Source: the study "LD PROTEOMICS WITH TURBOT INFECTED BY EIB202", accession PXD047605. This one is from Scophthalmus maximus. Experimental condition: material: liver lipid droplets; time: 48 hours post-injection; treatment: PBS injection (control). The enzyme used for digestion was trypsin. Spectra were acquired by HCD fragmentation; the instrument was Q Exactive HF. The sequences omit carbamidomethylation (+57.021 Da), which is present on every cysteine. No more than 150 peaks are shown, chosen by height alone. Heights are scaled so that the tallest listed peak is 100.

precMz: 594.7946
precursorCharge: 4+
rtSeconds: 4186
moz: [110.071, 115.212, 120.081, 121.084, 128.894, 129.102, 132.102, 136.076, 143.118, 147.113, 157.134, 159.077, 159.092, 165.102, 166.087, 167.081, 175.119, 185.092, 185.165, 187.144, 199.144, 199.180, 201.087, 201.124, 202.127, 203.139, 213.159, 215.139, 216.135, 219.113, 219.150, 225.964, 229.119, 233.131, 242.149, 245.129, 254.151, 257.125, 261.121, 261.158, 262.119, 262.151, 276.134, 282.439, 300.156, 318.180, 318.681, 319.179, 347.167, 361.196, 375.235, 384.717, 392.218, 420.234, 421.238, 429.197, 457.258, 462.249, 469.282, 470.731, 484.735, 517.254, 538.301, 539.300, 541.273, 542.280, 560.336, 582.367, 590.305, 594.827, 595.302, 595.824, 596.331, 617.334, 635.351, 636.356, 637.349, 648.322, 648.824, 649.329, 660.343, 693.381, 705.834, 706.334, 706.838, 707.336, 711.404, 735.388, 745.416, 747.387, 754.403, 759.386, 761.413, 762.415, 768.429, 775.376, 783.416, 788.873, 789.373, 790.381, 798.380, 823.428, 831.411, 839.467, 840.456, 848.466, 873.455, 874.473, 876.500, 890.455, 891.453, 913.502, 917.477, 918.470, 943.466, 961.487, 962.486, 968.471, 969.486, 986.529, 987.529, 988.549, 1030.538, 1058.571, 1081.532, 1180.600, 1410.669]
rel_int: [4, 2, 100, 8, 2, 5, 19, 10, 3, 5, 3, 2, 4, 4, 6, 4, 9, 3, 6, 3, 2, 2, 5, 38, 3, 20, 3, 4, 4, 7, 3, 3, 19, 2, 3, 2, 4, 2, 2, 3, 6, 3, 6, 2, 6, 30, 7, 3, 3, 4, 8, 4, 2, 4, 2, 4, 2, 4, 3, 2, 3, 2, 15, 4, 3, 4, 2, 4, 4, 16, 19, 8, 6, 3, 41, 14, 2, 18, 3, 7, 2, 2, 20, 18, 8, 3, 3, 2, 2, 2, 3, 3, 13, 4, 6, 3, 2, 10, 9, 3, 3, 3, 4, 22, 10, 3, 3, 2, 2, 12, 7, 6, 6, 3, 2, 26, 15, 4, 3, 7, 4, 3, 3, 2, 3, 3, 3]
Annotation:
immonium H	110.071
immonium F	120.081
immonium F isotope	121.084
immonium Y	136.076
immonium W	159.092
internal PS-H2O	167.081
y(1)	175.119
internal PS	185.092
internal IV-CO	185.165
internal LS	201.124
internal LS isotope	202.127
internal IV	213.159
internal PY-CO	233.131
y(2)-NH3	245.129
internal PY	261.121
b(2)	262.119
y(2)	262.151
y(5)²⁺	318.180
y(5)²⁺ isotope	318.681
y(3)	375.235
b(7)²⁺	484.735
y(4)	538.301
y(4) isotope	539.300
b(8)²⁺	541.273
y(5)-H2O	617.334
y(5)	635.351
y(5) isotope	636.356
b(10)²⁺	648.322
b(10)²⁺ isotope	648.824
b(11)²⁺	705.834
b(11)²⁺ isotope	706.334
b(11)²⁺ 2nd isotope	706.838
b(11)²⁺ 3rd isotope	707.336
b(13)-H2O²⁺	788.873
b(13)-H2O²⁺ isotope	789.373
b(8)	1081.532
b(9)	1180.600
b(11)	1410.669
ID: FNVFHWHIVDDPSFPYLSR
Est. probability: 99%
Could also be: nothing close
Modified residues: none
Formula: C115H154N28O28
Calculated monoisotopic mass: 2375.1487 Da
Explained intensity: 48%
Bond coverage: 11 of 18
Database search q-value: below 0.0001
Order taken from the database: F1-N2, V3-H7, P12-F14
Apparently also in the isolation window: DIAELWTWR, charge 2, m/z 595.30; its peaks: b(2) 229.119, b(3) 300.156, b(4) 429.197, y(3) 462.249, b(5) 542.280, y(5) 761.413, y(6) 890.455, y(7) 961.487